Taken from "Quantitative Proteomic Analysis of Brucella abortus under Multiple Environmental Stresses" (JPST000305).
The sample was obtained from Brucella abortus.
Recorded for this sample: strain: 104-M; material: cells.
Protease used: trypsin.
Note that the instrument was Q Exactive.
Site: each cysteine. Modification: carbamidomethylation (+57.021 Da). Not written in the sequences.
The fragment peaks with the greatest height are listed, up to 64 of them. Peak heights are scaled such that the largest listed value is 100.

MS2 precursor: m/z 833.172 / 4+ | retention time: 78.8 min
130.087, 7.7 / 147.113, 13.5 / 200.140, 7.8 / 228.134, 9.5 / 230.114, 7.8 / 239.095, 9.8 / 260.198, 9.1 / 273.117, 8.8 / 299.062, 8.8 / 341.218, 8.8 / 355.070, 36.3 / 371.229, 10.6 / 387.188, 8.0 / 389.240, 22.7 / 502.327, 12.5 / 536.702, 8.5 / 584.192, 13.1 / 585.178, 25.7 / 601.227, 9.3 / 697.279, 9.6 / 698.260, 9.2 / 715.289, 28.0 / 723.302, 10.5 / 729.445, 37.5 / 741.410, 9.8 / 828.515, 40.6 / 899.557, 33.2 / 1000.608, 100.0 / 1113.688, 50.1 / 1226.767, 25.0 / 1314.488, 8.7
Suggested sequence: QEDNDICNTQNIVTADSGQLLTAVNLIEIK 90%
Modified residues: only the fixed ones; Matched intensity: 83%; Cleavages seen: 11 of 29; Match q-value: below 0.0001; Order not shown by the fragments: Q1-I6, C7-Q19, N25-L26
Labelled peaks: [(130.09, "y1-NH3"), (147.11, "y1"), (200.14, "int(NI-CO)"), (228.13, "int(NI)"), (230.11, "a2"), (260.20, "y2"), (341.22, "int(NLI)"), (371.23, "y3-H2O"), (387.19, "int(VTAD)"), (389.24, "y3"), (502.33, "y4"), (584.19, "b5-H2O"), (585.18, "b5-NH3"), (697.28, "b6-H2O"), (698.26, "b6-NH3"), (715.29, "b6"), (729.45, "y6"), (828.52, "y7"), (899.56, "y8"), (1000.61, "y9"), (1113.69, "y10"), (1226.77, "y11"), (1314.49, "b11-H2O")]